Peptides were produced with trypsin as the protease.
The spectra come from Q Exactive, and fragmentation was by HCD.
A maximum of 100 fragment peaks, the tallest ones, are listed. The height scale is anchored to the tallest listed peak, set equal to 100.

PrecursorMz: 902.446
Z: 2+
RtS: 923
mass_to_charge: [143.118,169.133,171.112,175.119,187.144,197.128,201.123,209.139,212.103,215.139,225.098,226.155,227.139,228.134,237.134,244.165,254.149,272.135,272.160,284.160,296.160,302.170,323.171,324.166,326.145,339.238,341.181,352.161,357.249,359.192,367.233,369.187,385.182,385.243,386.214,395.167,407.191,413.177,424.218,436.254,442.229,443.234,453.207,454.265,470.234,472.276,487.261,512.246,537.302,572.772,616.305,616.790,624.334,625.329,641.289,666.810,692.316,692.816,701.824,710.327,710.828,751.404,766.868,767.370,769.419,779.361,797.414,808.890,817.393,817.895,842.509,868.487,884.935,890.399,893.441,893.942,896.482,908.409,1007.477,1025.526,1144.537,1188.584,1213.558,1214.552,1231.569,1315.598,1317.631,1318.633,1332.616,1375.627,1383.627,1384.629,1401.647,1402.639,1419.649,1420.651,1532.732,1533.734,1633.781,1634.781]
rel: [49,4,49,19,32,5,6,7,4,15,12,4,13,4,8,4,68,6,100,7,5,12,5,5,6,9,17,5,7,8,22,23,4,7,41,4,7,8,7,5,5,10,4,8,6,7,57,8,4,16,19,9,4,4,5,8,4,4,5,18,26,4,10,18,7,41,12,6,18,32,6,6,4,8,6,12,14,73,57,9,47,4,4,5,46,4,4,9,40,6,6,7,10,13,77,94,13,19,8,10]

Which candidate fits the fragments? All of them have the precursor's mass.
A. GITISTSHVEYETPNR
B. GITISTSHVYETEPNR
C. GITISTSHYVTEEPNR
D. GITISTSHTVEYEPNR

Final answer: A, GITISTSHVEYETPNR. A count of matched b and y ions gives 27 for A, 23 for B, 19 for C and 19 for D.

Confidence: 0.99
Interpreted peaks: 175.119: y1, 386.214: y3, 487.261: y4, 616.305: y5, 779.361: y6, 908.409: y7, 1007.477: y8, 1144.537: y9, 572.772: y9^2, 1231.569: y10, 1332.616: y11, 666.810: y11^2, 1419.649: y12, 710.327: y12^2, 1532.732: y13, 766.868: y13^2, 1633.781: y14, 817.393: y14^2, 171.112: b2, 272.160: b3, 385.243: b4, 472.276: b5, 797.414: b8, 896.482: b9, 1025.526: b10, 1188.584: b11, 1317.631: b12, 272.135: y2-NH3, 369.187: y3-NH3, 470.234: y4-NH3, 890.399: y7-H2O, 1213.558: y10-H2O, 1214.552: y10-NH3, 1315.598: y11-NH3, 1401.647: y12-H2O, 254.149: b3-H2O, 367.233: b4-H2O, 454.265: b5-H2O, 143.118: a2, 244.165: a3, 357.249: a4, 769.419: a8, 868.487: a9, 893.441: p-H2O^2, 187.144: int IT-CO, 197.128: int IT-H2O, 201.123: int IS, 209.139: int HV-CO, 212.103: int PN, 215.139: int IT, 225.098: int SH, 237.134: int HV, 284.160: int TIS-H2O, 302.170: int TIS, 324.166: int SHV, 326.145: int TSH, 413.177: int STSH, 453.207: int SHVE, 710.828: y12^2 M+1, 767.370: y13^2 M+1, 817.895: y14^2 M+1, 893.942: p-H2O^2 M+1, 1402.639: y12-H2O M+1, 1420.651: y12 M+1, 1533.734: y13 M+1, 1634.781: y14 M+1